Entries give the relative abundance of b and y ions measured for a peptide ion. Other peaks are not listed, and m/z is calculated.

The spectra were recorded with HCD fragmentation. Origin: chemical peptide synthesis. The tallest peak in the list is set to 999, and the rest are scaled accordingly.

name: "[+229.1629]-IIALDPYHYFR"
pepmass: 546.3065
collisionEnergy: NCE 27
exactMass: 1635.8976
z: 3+
mz: [175.1190,311.6584,322.1874,343.2543,393.1901,441.7165,456.3383,485.2507,499.2299,527.3754,576.8344,622.3096,640.4595,755.4865,785.3729,882.4257,997.4526,1015.6025]
h: [20,170,30,30,30,999,50,120,60,160,40,190,70,490,50,70,10,30]
ion: ["y1","y4++","y2","b1","y5++","y6++","b2","y3","y7++","b3","b8++","y4","b4","b5","y5","y6","y7","b7"]

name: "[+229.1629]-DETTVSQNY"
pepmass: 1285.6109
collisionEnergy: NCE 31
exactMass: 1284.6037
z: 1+
mz: [296.1241,345.1971,474.2397,511.2147,575.2874,676.3351,775.4035,862.4355,990.4941,1104.5371]
h: [30,210,310,10,370,999,899,470,320,280]
ion: ["y2","b1","b2","y4","b3","b4","b5","b6","b7","b8"]

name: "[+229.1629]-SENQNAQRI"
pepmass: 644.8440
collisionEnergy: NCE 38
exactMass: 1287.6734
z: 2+
mz: [288.2030,317.2022,446.2448,560.2878,579.2967,601.3416,688.3463,729.4002,802.3893,843.4431,873.4264,972.4857,1001.4849]
h: [360,649,839,589,869,250,999,300,949,509,859,390,549]
ion: ["y2","b1","b2","b3","b8++","y5","b4","y6","b5","y7","b6","y8","b7"]

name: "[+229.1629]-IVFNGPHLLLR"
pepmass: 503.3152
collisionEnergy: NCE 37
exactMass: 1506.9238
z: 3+
mz: [175.1190,288.2030,326.2187,343.2543,374.7451,401.2871,403.2558,442.3227,460.2773,497.7872,514.3712,533.8115,554.3292,583.3456,589.3911,610.8713,651.4301,703.4340,748.4828,760.4555,805.5043,919.5472,1066.6156,1165.6841]
h: [410,110,290,390,120,440,140,729,40,350,999,60,90,50,629,60,599,300,280,789,270,220,180,80]
ion: ["y1","y2","y5++","b1","y6++","y3","y7++","b2","y8++","b7++","y4","y9++","b8++","y10++","b3","b9++","y5","b4","y6","b5","y7","y8","y9","y10"]

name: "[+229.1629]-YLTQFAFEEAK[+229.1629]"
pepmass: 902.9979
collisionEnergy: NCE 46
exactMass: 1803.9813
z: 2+
mz: [376.2757,393.2336,447.3128,506.3176,576.3555,607.3653,705.3980,735.4238,852.4664,882.4922,923.5035,953.5294]
h: [370,999,230,450,110,270,70,270,50,110,40,60]
ion: ["y1","b1","y2","b2","y3","b3","y4","b4","y5","b5","y6","b6"]

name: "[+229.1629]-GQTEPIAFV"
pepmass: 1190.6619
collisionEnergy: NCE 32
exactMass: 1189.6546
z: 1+
mz: [265.1547,287.1917,336.1918,415.2502,516.2979,546.3286,645.3405,742.3933,855.4774,926.5145,1073.5829]
h: [20,70,10,230,260,60,999,240,360,370,140]
ion: ["y2","b1","y3","b2","b3","y5","b4","b5","b6","b7","b8"]

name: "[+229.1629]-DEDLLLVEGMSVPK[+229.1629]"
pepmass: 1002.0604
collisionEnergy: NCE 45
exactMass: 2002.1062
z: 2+
mz: [345.1971,376.2757,473.3285,474.2397,572.3969,589.2667,702.3508,790.4694,815.4348,928.5189,1027.5873,1156.6299,1213.6514]
h: [210,180,579,110,20,999,400,10,320,150,30,20,20]
ion: ["b1","y1","y2","b2","y3","b3","b4","y5","b5","b6","b7","b8","b9"]

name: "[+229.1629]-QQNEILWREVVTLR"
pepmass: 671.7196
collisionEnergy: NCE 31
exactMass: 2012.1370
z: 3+
mz: [175.1190,642.8929,649.3644,713.8857,716.4301,729.3729,763.4199,812.9540,828.4650,842.4570,863.4779,920.0200,955.5410]
h: [999,999,250,250,500,999,250,500,250,500,999,749,500]
ion: ["y1","y10++","b8++","b9++","y6","b4","b10++","b11++","y13++","b5","b12++","b13++","b6"]

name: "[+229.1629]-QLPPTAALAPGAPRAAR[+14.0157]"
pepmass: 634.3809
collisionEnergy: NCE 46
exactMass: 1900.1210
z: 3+
mz: [189.1346,260.1717,292.6850,331.2088,358.2288,405.2407,440.7592,471.3128,497.3012,532.8198,568.3656,584.3627,618.8622,667.3886,712.4213,715.9150,766.4661,809.4741,837.5032,880.5112,908.5403,993.5952,1236.7172,1333.7699]
h: [280,20,30,30,999,150,50,909,40,10,80,30,30,70,20,70,70,140,70,50,50,20,20,10]
ion: ["y1","y2","y5++","y3","b1","y8++","y9++","b2","y10++","y11++","b3","y5","y13++","y14++","y7","y15++","b5","y8","b6","y9","b7","y10","y13","y14"]

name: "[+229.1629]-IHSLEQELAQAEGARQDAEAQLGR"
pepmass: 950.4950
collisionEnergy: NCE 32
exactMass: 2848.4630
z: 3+
mz: [175.1190,232.1404,343.2543,480.3132,533.7902,544.3202,567.3452,590.3322,625.8508,636.3262,680.4293,689.8801,725.3986,744.3999,800.3953,809.4719,818.4306,859.4268,892.4559,931.9998,956.9772,1021.0065,1053.5425,1066.5730,1085.5278,1142.0698,1153.5824,1179.6571,1185.5858,1253.1302,1254.1154,1338.1830]
h: [309,73,908,345,327,345,236,236,164,672,145,91,91,690,73,127,91,91,309,109,109,272,636,182,309,254,218,109,599,91,999,182]
ion: ["y1","y2","b1","b2","b7++","y5","b3","b8++","b9++","y12++","b4","b10++","b11++","y7","y15++","b5","b13++","y8","y17++","b15++","y18++","y19++","b17++","b7","y20++","y21++","b19++","b8","y22++","b21++","y23++","b23++"]

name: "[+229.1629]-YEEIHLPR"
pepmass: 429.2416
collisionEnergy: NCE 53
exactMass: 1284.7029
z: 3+
mz: [175.1190,193.1315,261.6610,272.1717,385.2558,393.2336,522.2761,651.3187]
h: [999,20,40,619,220,789,619,170]
ion: ["y1","y3++","y4++","y2","y3","b1","b2","b3"]

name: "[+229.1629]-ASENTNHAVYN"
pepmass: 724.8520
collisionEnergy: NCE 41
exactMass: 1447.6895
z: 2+
mz: [133.0608,296.1241,301.2073,388.2393,492.2408,517.2819,527.7594,631.3249,732.3726,846.4155]
h: [20,30,50,30,260,110,70,170,240,999]
ion: ["y1","y2","b1","b2","b7++","b3","b8++","b4","b5","b6"]